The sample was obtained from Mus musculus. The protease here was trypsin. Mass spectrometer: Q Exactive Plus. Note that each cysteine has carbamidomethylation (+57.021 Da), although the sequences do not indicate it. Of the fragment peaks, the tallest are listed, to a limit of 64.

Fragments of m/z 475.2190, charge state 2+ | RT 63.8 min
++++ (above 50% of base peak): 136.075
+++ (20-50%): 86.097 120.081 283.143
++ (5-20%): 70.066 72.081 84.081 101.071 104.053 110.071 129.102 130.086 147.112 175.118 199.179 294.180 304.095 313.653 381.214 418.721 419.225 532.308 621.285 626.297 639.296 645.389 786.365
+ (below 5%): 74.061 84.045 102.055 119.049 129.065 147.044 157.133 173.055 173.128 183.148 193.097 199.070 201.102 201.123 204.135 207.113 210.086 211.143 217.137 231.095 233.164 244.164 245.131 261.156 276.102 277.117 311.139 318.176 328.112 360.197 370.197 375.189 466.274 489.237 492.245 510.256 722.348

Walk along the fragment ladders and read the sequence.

The 2+ precursor ion, m/z 475.2190, has neutral mass 948.423 Da.

In the y series, reading runs from the C-terminus and begins at water plus a proton (19.018):
y1 147.112: +128.094 = K
y2 294.180: +147.068 = F
y3 381.214: +87.034 = S
y4 510.256: +129.042 = E
y5 639.296: +129.040 = E
y6 786.365: +147.069 = F
Subtracting the last y ion from MH+: 163.07 = Y

The match is YFEESFK (calculated mass 948.423 Da).

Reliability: 0.99
Annotation: Imm-E-H2O (84.045), Imm-K-NH3 (84.081), Imm-E (102.055), Imm-F (120.081), y1-H2O (129.102), y1-NH3 (130.086), Imm-Y (136.075), y1 (147.112), internal FE (277.117), a2 (283.143), y2 (294.180), b2 (311.139), y3 (381.214), y4-H2O (492.245), y4 (510.256), y5-H2O (621.285), y5 (639.296), y6 (786.365)